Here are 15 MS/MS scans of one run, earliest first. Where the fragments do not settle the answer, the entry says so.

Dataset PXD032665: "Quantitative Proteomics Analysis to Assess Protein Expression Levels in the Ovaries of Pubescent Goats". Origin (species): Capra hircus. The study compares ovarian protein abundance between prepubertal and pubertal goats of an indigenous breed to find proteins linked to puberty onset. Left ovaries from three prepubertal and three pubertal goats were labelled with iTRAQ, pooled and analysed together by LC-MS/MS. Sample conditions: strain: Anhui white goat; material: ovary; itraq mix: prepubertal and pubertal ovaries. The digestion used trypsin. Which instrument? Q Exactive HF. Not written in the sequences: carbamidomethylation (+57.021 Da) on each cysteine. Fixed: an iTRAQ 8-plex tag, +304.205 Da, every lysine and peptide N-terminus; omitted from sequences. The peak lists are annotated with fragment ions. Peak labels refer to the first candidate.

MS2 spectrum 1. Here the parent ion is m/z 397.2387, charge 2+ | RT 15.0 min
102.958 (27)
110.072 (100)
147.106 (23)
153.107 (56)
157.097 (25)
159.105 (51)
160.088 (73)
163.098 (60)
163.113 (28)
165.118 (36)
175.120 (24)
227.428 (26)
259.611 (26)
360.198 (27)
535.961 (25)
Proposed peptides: no reliable match

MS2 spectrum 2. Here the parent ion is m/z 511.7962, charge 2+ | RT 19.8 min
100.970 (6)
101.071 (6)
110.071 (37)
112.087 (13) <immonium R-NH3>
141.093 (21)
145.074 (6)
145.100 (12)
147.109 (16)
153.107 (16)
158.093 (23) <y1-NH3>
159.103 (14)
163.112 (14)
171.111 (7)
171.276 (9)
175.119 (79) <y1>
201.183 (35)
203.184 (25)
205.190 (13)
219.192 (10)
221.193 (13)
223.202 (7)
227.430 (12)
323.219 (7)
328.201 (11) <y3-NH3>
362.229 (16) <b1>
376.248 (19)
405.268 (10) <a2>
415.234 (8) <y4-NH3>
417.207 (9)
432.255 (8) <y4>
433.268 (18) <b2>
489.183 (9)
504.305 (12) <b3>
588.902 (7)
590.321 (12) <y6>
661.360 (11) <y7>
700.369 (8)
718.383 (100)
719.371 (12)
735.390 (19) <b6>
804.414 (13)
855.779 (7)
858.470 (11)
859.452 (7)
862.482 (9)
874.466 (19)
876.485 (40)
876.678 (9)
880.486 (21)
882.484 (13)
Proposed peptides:
- GAASSGLR (80%)
- anything else (20%)

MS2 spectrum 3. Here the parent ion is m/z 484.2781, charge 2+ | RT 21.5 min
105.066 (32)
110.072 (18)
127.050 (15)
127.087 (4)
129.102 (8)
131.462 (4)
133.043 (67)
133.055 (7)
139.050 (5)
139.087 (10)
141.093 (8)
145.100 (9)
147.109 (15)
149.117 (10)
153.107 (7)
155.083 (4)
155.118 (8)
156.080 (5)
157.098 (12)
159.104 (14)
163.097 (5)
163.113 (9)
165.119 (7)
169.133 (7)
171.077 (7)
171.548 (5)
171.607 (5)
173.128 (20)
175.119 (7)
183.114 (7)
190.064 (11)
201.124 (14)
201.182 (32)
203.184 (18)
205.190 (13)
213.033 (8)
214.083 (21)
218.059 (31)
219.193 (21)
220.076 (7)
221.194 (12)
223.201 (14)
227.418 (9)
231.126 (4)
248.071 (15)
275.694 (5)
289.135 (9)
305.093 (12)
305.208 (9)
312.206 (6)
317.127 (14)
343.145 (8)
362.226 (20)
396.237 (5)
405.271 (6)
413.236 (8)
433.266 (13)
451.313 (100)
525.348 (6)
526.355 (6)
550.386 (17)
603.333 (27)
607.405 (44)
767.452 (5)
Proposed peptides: unknown

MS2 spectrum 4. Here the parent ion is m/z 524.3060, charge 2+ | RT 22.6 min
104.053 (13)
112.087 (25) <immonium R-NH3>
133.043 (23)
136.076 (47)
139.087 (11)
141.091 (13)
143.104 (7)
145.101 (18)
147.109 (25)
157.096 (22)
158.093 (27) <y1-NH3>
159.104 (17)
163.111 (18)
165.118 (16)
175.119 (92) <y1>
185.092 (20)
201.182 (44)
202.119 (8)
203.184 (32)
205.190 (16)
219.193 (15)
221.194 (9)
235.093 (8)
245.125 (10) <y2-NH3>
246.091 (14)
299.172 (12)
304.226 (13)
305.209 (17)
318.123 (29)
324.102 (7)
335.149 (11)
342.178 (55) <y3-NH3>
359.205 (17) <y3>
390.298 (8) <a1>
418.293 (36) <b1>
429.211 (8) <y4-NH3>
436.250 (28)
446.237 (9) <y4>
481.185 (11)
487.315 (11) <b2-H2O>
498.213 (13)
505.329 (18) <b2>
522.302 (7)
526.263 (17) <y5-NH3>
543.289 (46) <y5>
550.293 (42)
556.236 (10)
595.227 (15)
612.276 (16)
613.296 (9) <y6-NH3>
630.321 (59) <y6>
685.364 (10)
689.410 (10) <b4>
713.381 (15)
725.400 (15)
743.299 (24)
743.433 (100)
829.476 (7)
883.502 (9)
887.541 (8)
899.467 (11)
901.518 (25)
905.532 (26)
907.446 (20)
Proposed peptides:
- LSPSPSR (80%)
- anything else (20%)

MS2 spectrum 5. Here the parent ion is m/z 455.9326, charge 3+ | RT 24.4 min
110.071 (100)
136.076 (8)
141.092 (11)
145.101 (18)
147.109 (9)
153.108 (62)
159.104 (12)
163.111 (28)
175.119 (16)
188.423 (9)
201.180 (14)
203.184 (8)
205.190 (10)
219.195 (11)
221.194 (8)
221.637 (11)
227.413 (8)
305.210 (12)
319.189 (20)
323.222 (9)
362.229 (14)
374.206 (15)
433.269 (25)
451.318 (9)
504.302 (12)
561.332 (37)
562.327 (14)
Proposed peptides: no confident match

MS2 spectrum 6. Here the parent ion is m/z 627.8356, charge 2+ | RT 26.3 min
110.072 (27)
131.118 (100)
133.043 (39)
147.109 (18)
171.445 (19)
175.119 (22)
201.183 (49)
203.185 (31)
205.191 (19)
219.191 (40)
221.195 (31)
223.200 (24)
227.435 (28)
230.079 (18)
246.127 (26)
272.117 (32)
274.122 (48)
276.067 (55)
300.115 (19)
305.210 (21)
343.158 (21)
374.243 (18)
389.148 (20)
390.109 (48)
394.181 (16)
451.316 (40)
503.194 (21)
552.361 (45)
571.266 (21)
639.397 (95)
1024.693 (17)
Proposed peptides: not identified

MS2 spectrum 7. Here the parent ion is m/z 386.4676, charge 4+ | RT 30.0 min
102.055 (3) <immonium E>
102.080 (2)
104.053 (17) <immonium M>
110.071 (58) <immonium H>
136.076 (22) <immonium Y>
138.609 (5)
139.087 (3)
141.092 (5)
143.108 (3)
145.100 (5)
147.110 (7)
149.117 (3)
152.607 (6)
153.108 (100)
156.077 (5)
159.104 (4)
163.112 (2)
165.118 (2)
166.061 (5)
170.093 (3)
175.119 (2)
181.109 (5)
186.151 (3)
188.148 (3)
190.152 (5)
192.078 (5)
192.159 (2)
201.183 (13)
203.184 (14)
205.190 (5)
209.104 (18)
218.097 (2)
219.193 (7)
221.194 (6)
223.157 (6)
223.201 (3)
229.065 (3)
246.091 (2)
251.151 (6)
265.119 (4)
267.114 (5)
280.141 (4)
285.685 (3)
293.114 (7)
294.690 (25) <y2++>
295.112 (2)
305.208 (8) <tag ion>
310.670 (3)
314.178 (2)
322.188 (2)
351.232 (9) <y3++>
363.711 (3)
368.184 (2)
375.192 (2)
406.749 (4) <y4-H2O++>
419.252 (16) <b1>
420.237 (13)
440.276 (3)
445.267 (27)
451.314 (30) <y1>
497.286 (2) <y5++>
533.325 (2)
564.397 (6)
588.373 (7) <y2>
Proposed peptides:
- NMYELHK (70%)
- anything else (30%)

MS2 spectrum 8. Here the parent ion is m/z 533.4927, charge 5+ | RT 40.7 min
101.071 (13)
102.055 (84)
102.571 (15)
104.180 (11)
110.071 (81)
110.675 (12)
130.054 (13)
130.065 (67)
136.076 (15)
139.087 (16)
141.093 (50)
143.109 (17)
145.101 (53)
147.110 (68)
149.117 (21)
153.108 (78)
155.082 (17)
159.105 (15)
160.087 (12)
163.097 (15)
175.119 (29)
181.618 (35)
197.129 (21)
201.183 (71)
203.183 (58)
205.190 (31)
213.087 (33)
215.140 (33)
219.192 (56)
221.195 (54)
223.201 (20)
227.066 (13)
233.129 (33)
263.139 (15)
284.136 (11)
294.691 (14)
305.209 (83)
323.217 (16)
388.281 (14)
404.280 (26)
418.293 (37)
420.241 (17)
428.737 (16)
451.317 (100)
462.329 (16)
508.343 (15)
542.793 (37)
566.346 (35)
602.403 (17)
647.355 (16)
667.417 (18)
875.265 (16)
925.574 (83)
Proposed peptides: unassigned

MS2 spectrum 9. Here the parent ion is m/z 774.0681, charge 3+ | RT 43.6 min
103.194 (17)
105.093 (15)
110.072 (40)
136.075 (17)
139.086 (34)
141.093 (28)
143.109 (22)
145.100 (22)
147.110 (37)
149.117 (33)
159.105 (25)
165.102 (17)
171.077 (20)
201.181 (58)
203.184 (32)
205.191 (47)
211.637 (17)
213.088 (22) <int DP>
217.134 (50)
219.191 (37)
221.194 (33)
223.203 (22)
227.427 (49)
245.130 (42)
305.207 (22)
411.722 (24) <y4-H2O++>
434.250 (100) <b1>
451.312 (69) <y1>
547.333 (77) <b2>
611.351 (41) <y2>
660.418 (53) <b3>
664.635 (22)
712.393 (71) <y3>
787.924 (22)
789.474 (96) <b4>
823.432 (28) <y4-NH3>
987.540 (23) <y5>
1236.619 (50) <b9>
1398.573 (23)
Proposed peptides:
- ELLETSSGDPFQTCK (98%)
Matched intensity: 45%
Bond coverage: 9 of 14

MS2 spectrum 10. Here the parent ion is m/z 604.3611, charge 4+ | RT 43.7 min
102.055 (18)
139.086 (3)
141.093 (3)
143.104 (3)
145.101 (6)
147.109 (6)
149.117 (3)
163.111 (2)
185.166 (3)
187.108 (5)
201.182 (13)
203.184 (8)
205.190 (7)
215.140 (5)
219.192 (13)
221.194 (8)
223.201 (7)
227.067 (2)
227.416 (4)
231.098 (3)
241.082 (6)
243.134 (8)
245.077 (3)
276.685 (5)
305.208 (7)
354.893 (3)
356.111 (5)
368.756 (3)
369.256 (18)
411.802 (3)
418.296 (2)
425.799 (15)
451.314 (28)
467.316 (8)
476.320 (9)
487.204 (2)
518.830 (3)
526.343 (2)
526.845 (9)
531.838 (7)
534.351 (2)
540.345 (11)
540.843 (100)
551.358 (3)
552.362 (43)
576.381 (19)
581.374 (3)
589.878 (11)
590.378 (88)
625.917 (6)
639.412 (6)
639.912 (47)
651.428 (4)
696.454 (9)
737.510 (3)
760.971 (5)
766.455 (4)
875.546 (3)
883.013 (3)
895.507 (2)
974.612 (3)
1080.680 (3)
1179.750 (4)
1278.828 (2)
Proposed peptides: none found

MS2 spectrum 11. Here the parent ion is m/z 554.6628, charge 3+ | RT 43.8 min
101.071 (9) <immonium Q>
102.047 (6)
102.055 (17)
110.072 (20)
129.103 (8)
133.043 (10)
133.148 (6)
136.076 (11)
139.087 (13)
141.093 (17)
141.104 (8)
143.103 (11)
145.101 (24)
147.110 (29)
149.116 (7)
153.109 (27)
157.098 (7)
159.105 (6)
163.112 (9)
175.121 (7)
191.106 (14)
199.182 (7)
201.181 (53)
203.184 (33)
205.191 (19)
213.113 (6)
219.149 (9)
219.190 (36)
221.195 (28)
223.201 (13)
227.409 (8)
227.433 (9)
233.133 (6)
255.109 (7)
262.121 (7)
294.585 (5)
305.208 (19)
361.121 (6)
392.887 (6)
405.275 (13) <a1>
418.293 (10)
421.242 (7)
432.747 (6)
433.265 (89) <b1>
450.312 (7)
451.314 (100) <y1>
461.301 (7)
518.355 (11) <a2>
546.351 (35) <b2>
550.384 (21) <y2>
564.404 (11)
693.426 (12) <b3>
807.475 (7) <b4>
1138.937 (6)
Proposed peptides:
- QIFNGTFVK (85%)
- anything else (15%)
Matched intensity: 34%
Bond coverage: 6 of 8

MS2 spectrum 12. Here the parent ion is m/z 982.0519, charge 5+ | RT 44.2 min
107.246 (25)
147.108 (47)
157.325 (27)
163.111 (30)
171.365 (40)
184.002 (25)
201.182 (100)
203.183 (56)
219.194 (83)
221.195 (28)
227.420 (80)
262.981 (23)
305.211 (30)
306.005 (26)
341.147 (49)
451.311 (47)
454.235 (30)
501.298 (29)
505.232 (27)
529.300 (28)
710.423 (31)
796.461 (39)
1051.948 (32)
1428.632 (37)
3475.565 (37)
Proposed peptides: no confident match

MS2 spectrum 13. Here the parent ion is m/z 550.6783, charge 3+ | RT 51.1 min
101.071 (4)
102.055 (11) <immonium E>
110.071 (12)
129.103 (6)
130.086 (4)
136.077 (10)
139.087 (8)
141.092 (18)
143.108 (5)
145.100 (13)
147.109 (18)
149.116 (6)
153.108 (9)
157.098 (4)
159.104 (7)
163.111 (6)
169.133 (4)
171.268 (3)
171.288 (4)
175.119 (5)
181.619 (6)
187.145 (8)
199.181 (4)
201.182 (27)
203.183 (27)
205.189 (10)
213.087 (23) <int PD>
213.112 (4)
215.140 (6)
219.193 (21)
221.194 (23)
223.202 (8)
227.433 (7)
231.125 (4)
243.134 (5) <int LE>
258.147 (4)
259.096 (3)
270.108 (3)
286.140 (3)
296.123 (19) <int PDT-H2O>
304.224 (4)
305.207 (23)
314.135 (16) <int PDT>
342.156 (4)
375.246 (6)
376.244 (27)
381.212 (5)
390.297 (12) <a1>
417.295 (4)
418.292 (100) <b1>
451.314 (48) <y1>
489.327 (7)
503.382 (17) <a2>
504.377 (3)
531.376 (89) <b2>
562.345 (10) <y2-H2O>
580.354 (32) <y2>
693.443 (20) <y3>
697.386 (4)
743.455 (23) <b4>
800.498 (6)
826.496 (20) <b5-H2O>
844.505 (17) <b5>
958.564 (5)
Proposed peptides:
- LLPDTILEK (95%)
Matched intensity: 53%
Bond coverage: 7 of 8

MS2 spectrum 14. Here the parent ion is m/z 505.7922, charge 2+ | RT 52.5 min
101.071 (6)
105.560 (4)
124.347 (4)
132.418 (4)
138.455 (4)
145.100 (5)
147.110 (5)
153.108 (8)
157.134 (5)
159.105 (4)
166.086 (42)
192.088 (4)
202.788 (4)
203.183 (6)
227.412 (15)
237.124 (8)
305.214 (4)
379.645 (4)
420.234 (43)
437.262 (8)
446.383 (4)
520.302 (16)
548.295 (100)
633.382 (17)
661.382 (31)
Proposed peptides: no confident match

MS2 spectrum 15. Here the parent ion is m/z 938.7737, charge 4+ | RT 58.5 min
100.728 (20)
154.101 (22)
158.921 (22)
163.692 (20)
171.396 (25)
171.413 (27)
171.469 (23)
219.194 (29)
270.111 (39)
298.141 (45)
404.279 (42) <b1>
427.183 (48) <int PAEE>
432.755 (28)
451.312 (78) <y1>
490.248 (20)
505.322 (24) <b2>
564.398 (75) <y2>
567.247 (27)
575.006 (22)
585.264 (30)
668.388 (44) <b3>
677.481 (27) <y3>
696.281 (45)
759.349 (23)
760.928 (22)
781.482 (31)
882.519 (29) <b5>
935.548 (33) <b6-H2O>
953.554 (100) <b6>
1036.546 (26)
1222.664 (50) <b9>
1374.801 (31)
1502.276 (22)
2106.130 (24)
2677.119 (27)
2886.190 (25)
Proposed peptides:
- VTYLTAPGDPAEEVLGTIM(ox)VPGSQNTLLLK (90%)
Matched intensity: 45%
Bond coverage: 9 of 29